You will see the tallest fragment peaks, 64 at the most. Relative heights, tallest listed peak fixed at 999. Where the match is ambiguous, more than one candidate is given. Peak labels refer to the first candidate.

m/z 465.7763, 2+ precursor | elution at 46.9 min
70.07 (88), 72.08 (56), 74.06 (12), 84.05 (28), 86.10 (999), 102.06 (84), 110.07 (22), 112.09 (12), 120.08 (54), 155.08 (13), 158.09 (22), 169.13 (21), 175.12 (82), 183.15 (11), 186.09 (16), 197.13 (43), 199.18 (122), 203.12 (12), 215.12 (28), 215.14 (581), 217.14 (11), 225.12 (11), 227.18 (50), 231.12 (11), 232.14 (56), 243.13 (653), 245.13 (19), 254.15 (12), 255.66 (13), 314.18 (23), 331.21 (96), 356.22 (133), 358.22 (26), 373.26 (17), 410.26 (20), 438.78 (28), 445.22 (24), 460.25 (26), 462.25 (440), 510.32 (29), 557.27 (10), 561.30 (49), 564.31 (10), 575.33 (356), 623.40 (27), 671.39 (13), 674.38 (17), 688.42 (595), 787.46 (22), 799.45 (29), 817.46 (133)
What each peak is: 175.12 y1 | 232.14 y2 | 331.21 y3 | 462.25 y4 | 575.33 y5 | 688.42 y6 | 817.46 y7 | 243.13 b2 | 356.22 b3 | 158.09 y1-NH3 | 215.12 y2-NH3 | 314.18 y3-NH3 | 445.22 y4-NH3 | 671.39 y6-NH3 | 799.45 y7-H2O | 225.12 b2-H2O | 215.14 a2 | 199.18 internal LI-CO | 203.12 internal MV-CO | 217.14 internal IM-CO | 227.18 internal LI | 231.12 internal MV | 245.13 internal IM | 358.22 internal LIM | 72.08 imm. V | 84.05 imm. E-H2O | 86.10 imm. L/I | 102.06 imm. E | 112.09 imm. R-NH3
Call: LELIMVGR (confidence 0.99)
Calculated monoisotopic mass: 929.5368 Da
Explained intensity: 89%
Backbone bonds with an ion: 7 of 7
Species: Photorhabdus laumondii
Residues the ladder does not order: none
Another precursor seems to contribute: ANLNPVLITGVER, charge 3, m/z 465.94; its peaks: 186.09 b2 | 460.25 y4 | 561.30 y5 | 674.38 y6 | 787.46 y7

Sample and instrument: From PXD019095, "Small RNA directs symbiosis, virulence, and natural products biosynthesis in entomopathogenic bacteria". Sample organism: Photorhabdus laumondii. Digestion was done with trypsin. What were the spectra measured on? Q Exactive.